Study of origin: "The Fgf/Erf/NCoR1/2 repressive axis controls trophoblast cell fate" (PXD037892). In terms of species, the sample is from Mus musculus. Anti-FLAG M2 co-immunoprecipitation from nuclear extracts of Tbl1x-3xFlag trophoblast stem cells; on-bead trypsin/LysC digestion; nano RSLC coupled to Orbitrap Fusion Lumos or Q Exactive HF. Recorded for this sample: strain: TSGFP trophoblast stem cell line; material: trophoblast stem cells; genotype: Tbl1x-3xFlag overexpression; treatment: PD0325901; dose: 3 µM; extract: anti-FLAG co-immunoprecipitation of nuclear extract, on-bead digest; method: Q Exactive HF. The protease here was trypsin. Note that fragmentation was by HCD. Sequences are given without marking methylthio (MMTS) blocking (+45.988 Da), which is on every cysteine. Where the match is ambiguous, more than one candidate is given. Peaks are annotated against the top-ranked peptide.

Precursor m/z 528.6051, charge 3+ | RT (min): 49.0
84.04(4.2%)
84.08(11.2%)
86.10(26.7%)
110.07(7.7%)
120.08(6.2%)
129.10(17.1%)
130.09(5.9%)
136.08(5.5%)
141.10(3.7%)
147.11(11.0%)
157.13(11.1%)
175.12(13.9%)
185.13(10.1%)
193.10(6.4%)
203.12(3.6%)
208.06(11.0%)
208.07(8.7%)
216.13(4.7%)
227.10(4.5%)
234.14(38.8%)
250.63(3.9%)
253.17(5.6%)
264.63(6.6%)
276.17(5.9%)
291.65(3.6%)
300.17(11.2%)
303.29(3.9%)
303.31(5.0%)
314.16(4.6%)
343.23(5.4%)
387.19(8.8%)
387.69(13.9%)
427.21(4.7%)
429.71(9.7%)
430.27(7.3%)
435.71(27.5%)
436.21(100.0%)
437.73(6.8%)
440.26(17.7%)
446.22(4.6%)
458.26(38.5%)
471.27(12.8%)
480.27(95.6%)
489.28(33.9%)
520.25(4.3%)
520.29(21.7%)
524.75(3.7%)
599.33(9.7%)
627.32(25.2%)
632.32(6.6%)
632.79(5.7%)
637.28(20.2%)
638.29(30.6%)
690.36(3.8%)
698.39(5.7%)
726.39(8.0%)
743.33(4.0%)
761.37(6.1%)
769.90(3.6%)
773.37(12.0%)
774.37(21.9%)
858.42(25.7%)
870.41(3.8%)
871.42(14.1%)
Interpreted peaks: imm E-18 = 84.04 | imm K-17 = 84.08 | y1-18 = 129.10 | y1-17 = 130.09 | y1 = 147.11 | b4^2+ = 264.63 | b5^2+ = 314.16 | y3 = 343.23 | y8^2+ = 429.71 | y4 = 430.27 | a5 = 599.33 | b5 = 627.32 | y6 = 632.32 | b6 = 726.39 | y7 = 761.37 | y8 = 858.42
Best match: ERNQVVPESDSPVK (highly likely, 90%)
Chemical formula: C66H110N20O25
Monoisotopic mass: 1582.7951 Da
Intensity explained: 19%
Bonds covered: 8 of 13
Species: Mus musculus
Measured neutral mass: 1582.793 Da
Order not shown by the fragments: E1-Q4, S9-D10, P12-V13